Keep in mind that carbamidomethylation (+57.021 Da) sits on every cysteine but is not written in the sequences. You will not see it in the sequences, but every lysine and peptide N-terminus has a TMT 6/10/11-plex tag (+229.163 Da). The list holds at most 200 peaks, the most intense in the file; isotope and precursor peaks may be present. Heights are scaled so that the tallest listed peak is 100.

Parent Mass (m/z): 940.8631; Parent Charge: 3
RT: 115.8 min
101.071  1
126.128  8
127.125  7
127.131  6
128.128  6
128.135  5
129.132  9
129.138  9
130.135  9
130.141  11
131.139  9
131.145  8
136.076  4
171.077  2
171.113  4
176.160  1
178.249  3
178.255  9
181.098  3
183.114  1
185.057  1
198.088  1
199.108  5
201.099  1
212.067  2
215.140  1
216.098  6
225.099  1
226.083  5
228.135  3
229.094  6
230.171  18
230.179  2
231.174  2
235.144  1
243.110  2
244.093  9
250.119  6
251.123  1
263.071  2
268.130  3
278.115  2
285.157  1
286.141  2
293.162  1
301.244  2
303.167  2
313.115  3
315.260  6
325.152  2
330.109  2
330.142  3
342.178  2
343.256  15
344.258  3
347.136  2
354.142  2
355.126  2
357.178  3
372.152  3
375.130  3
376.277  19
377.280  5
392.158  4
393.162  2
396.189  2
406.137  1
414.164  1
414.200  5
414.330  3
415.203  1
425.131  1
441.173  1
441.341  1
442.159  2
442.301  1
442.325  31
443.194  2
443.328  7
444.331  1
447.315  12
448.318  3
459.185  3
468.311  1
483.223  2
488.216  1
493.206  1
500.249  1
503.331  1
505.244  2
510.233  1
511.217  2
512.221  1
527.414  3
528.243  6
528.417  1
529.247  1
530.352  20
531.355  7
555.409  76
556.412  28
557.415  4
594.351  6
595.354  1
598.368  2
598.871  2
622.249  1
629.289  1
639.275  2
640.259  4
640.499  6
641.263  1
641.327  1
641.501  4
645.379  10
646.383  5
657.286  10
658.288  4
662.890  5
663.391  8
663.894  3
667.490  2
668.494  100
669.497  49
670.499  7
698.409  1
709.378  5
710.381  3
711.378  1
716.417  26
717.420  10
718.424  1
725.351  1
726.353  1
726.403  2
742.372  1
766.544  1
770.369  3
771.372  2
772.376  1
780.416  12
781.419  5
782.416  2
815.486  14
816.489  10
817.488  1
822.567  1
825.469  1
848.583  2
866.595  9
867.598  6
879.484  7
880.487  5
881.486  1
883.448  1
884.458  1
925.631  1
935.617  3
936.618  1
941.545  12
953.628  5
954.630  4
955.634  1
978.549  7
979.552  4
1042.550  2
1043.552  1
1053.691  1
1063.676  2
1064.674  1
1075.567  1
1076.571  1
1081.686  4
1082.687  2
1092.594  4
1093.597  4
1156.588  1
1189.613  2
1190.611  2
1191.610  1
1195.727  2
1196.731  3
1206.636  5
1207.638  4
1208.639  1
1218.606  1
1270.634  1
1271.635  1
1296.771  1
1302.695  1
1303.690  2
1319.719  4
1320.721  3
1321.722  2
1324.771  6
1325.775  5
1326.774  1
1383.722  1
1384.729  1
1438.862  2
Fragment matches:
- y1, 376.277
- y2, 447.315
- y3, 594.351
- y4, 709.378
- y5, 780.416
- y6, 879.484
- y7, 1042.550
- y8, 1156.588
- y9, 1270.634
- y10, 1383.722
- b1, 343.256
- b2, 442.325
- b3, 555.409
- b4, 668.494
- b6, 866.595
- b7, 953.628
- b8, 1081.686
- b9, 1195.727
- b10, 1324.771
- y3-64, 530.352
- y4-64, 645.379
- y5-64, 716.417
- y6-64, 815.486
- y7-64, 978.549
- y8-64, 1092.594
- y9-64, 1206.636
- y10-64, 1319.719
- b6-18, 848.583
- b7-18, 935.617
- b8-18, 1063.676
- a1, 315.260
- a2, 414.330
- a3, 527.414
- a4, 640.499
- a7, 925.631
- a8, 1053.691
- a10, 1296.771
- VA internal, 171.113
- PT-18 internal, 181.098
- SQ-18 internal, 198.088
- PT internal, 199.108
- NN-28 internal, 201.099
- SQ internal, 216.098
- NE-18 internal, 226.083
- LN internal, 228.135
- NN internal, 229.094
- QN internal, 243.110
- NE internal, 244.093
- NY-28 internal, 250.119
- DM[+15.9949] internal, 263.071
- PTS-18 internal, 268.130
- NY internal, 278.115
- PTS internal, 286.141
- SQN internal, 330.142
- LNN internal, 342.178
- QNE-18 internal, 354.142
- NEI internal, 357.178
- QNE internal, 372.152
- NNY internal, 392.158
- PTSQ internal, 414.200
- SQNE internal, 459.185
- LNNY internal, 505.244
- PTSQN internal, 528.243
- PTSQNE internal, 657.286
- immonium Q, 101.071
- immonium Y, 136.076
- whole tag, 230.171
- tag reporter, 126.128
- tag reporter, 127.125
- tag reporter, 127.131
- tag reporter, 128.128
- tag reporter, 128.135
- tag reporter, 129.132
- tag reporter, 129.138
- tag reporter, 130.135
- tag reporter, 130.141
- tag reporter, 131.139
- tag reporter, 131.145
- whole tag M+1, 231.174
- NY-28 internal M+1, 251.123
- b1 M+1, 344.258
- y1 M+1, 377.280
- NNY internal M+1, 393.162
- PTSQ internal M+1, 415.203
- b2 M+1, 443.328
- b2 M+2, 444.331
- y2 M+1, 448.318
- a3 M+1, 528.417
- PTSQN internal M+1, 529.247
- y3-64 M+1, 531.355
- b3 M+1, 556.412
- b3 M+2, 557.415
- y3 M+1, 595.354
- a4 M+1, 641.501
- y4-64 M+1, 646.383
- PTSQNE internal M+1, 658.288
- b4 M+1, 669.497
- b4 M+2, 670.499
- y4 M+1, 710.381
- y5-64 M+1, 717.420
- y5-64 M+2, 718.424
- y5 M+1, 781.419
- y5 M+2, 782.416
- y6-64 M+1, 816.489
- y6-64 M+2, 817.488
- b6 M+1, 867.598
- y6 M+1, 880.487
- y6 M+2, 881.486
- b7-18 M+1, 936.618
- b7 M+1, 954.630
- b7 M+2, 955.634
- y7-64 M+1, 979.552
- y7 M+1, 1043.552
- b8-18 M+1, 1064.674
- b8 M+1, 1082.687
- y8-64 M+1, 1093.597
- y9-64 M+1, 1207.638
- y9-64 M+2, 1208.639
- y9 M+1, 1271.635
- y10-64 M+1, 1320.721
- y10-64 M+2, 1321.722
- b10 M+1, 1325.775
- b10 M+2, 1326.774
- y10 M+1, 1384.729
Possible identities:
1) LVLIPTSQNEILNNYVADM[+15.9949]AK	near certain
Mods: oxidation on M19; Bonds covered: 19 of 20; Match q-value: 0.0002; Protein match: Putative ATPase (Dhaf_0125, B8FZB1); Residues: 213-233; Protein's organism: Desulfitobacterium hafniense; Measured neutral mass: 2819.567 Da; Residues the ladder does not order: P5-T6

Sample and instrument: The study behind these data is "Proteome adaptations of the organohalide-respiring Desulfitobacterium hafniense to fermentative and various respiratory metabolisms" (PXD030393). The sample comes from Desulfitobacterium hafniense DCB-2. Digestion was done with trypsin. Fragmentation: HCD; instrument: Orbitrap Fusion Lumos.